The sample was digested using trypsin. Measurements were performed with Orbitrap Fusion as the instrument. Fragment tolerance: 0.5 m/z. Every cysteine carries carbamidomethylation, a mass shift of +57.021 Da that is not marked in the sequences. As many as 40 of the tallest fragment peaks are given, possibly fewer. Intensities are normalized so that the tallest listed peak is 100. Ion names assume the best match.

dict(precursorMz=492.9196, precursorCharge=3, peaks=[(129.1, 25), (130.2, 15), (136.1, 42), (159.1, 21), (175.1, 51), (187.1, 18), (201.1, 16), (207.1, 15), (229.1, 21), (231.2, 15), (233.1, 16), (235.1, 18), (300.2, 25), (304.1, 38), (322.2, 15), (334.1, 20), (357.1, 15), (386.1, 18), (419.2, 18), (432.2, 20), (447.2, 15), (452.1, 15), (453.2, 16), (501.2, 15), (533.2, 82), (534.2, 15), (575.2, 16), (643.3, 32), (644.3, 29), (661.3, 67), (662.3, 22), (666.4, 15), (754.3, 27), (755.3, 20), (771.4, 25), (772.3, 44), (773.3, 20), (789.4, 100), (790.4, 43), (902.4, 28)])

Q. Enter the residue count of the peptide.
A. It contains 13 residues.

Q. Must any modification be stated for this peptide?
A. No modifications to list.

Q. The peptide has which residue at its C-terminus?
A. R = arginine.

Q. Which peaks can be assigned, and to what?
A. 789.4 is y6, 533.2 is y4, 661.3 is y5, 175.1 is y1, 772.3 is y6-17, 790.4 is y6 isotope, 304.1 is y2, 643.3 is y5-18 or b12-18^2+, 902.4 is y7, 129.1 is b2, 771.4 is y6-18, 662.3 is y5 isotope, 432.2 is y3, 773.3 is y6-17 isotope, 575.2 is b6, 357.1 is b4, 534.2 is y4 isotope, 452.1 is y7^2+

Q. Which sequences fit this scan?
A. GALDAFIQQTQER (prob. 0.99)

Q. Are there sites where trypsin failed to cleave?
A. No site was missed.

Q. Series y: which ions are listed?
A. y1, y2, y3, y4, y5, y6 and y7.